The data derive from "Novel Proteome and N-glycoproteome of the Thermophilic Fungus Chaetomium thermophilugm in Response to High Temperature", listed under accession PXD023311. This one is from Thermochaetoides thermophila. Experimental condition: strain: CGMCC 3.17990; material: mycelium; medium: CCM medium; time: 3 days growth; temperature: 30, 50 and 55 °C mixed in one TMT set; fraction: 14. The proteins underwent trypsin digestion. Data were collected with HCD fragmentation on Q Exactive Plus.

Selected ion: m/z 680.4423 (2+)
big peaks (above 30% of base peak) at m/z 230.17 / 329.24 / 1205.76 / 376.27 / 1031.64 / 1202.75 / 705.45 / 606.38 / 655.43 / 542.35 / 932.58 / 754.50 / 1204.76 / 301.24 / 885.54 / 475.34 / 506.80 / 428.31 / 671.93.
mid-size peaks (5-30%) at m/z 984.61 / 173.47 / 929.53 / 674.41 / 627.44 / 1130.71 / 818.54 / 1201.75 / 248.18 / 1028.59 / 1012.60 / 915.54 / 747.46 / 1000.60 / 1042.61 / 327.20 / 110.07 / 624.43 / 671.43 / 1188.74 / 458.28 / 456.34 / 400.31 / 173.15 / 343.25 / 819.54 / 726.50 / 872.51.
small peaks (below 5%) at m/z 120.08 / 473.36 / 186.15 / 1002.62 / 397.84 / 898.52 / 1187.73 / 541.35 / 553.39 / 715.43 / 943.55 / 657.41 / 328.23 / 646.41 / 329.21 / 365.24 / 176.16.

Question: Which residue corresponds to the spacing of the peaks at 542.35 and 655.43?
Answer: The residue matching the gap of 113.08 is leucine or isoleucine (L/I), residue mass 113.08.

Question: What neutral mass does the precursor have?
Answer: Using (m/z − 1.00728) × 2, the mass is 1358.870 Da.

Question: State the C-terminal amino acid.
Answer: Lysine [K].

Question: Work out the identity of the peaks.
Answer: {"230.17": "tag ion", "301.24": "a1", "327.20": "internal-VNI", "329.24": "b1", "376.27": "y1", "400.31": "a2", "428.31": "b2", "458.28": "y6-NH3 2+", "475.34": "y2", "542.35": "b3", "606.38": "y3", "627.44": "a4", "655.43": "b4", "671.43": "prec-H2O 2+", "671.93": "prec-NH3 2+", "705.45": "y4", "726.50": "a5", "754.50": "b5", "885.54": "b6", "915.54": "y6-NH3", "932.58": "y6", "984.61": "b7", "1031.64": "y7"}

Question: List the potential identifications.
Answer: (tmt)-VVNIVMVK(tmt)
Probability: 99%

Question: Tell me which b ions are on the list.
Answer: b1, b2, b3, b4, b5, b6 and b7.

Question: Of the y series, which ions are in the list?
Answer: y1, y2, y3, y4, y6 and y7.